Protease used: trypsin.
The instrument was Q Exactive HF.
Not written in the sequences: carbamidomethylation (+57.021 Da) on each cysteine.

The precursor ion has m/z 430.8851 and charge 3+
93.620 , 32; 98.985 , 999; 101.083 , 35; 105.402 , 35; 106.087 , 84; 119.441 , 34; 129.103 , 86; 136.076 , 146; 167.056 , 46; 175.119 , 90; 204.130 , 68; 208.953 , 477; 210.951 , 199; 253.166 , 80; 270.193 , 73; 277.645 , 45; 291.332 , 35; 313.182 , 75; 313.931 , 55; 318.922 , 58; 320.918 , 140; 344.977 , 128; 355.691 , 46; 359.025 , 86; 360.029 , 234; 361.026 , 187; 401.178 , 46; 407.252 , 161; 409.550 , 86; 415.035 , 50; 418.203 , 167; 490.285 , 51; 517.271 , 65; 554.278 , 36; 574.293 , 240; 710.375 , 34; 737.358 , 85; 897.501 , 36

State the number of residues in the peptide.
It has 10 residues.

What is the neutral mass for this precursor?
The value is 1289.633 Da, the product of (m/z − 1.00728) and 3.

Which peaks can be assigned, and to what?
mz,ion
175.119,y1 +R
418.203,y3 +NE
517.271,y4 +V
574.293,y5 +G
737.358,y6 +Y
270.193,b2 +LR
407.252,b3 +H
204.130,b3(2+)
554.278,b4 +M(ox)
277.645,b4(2+)
401.178,y3-NH3
253.166,b2-NH3
490.285,b4-CH4SO
710.375,b6-CH4SO
409.550,precursor-CH4SO(3+)
136.076,immonium Y

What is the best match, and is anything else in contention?
LRHM(ox)YGVNER (secure)

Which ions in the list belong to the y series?
y1, y3, y4, y5 and y6.

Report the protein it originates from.
Small ribosomal subunit protein uS4 (rpsD, A0ABM5LZZ5), residues 57 to 66.